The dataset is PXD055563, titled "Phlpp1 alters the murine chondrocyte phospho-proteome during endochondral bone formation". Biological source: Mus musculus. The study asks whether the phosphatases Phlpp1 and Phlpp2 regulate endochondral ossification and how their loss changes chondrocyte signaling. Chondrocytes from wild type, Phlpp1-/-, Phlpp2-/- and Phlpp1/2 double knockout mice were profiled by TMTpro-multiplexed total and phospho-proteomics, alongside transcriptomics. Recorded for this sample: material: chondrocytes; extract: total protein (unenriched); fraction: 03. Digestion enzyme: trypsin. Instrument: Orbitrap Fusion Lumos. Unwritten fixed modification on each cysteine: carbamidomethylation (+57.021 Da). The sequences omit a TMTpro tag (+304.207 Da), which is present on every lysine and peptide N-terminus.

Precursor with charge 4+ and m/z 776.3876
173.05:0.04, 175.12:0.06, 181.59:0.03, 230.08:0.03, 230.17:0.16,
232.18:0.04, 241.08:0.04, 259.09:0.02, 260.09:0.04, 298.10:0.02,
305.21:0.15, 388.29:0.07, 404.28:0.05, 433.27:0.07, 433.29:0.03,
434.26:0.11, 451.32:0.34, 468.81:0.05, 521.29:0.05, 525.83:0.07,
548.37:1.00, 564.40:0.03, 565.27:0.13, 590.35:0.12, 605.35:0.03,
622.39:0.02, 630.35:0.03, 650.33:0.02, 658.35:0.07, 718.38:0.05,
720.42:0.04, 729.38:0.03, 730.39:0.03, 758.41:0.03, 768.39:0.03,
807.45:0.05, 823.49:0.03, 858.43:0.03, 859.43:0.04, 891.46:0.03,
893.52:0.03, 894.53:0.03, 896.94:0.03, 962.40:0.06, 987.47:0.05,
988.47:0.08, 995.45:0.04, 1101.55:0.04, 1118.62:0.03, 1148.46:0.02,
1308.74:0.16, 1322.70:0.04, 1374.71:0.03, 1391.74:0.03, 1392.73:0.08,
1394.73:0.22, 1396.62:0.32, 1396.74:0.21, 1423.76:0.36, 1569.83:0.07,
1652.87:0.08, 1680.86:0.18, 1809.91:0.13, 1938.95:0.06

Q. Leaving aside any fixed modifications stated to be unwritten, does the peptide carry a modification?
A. No modifications to list.

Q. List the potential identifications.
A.
1. QKANEEDEQEEGGDGASGDPK (0.99)

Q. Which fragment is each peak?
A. 173.05 [int. GD] | 230.08 [int. GGD] | 241.08 [int. EE-H2O] | 259.09 [int. EE] | 260.09 [int. SGD] | 305.21 [cleaved tag] | 433.27 [b1] | 433.29 [b2²⁺] | 451.32 [y1] | 468.81 [b3²⁺] | 525.83 [b4²⁺] | 548.37 [y2] | 590.35 [b5²⁺] | 720.42 [y4] | 768.39 [b8-NH3²⁺] | 807.45 [y5] | 896.94 [b10-NH3²⁺] | 1308.74 [b6] | 1423.76 [b7] | 1652.87 [a9] | 1680.86 [b9] | 1809.91 [b10] | 1938.95 [b11]

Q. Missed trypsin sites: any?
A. 1, located after K2.

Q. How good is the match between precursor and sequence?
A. Expected m/z 776.3874; deviation +0.2 ppm.

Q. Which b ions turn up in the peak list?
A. b1, b2, b3, b4, b5, b6, b7, b9, b10 and b11.